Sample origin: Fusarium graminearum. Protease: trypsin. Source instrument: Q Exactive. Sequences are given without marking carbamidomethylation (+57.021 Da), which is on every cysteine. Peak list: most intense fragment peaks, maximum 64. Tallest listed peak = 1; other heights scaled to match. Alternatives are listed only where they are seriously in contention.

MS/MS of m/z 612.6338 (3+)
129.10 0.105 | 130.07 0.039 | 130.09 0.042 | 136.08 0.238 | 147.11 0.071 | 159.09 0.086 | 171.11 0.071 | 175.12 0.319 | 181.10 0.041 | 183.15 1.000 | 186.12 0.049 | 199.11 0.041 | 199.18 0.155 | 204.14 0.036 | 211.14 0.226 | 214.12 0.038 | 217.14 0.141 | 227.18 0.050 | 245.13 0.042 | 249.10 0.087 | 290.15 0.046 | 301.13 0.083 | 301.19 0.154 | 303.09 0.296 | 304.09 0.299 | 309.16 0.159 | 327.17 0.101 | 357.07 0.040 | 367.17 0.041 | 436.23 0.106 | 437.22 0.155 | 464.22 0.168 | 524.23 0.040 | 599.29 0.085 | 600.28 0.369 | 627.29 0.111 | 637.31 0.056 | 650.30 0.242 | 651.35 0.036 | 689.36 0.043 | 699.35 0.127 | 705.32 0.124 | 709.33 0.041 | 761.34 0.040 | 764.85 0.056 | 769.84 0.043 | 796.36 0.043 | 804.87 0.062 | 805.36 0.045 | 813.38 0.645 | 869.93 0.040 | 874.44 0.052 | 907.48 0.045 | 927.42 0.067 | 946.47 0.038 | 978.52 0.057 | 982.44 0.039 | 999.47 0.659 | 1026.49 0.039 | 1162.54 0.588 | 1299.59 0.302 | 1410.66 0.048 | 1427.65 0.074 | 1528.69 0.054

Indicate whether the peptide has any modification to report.
No, none.

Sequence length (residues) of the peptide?
The peptide has 14 residues.

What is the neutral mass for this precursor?
Neutral mass: 1834.880 Da; formula: (m/z − 1.00728) × 3.

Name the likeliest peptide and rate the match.
PLPTQHYWNVYFDR 0.99

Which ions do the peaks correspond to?
a_2 at 183.15; y_7 at 999.47; y_6 at 813.38; y_8 at 1162.54; y_4 at 600.28; y_1 at 175.12; y_9 at 1299.59; y_9^2+ at 650.30; imm. Y at 136.08; b_2 at 211.14; int. PTQ-18 at 309.16; y_3 at 437.22; y_5 at 699.35; y_10-18^2+ at 705.32; int. PTQHY at 627.29; int. PTQ at 327.17; imm. W at 159.09; int. HY at 301.13; y_10 at 1427.65; int. PT-28 at 171.11; y_12-17^2+ at 804.87; y_11^2+ at 764.85; y_11 at 1528.69; int. NV-28 at 186.12; y_2 at 290.15; y_6-17 at 796.36; int. PT-18 at 181.10; int. PT at 199.11; int. TQH at 367.17; y_13^2+ at 869.93; y_7-17 at 982.44; int. NV at 214.12

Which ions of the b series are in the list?
b2.

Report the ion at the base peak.
You are looking at a_2 at m/z 183.15, which corresponds to the first 2 residues (PL), charge 1+, minus CO.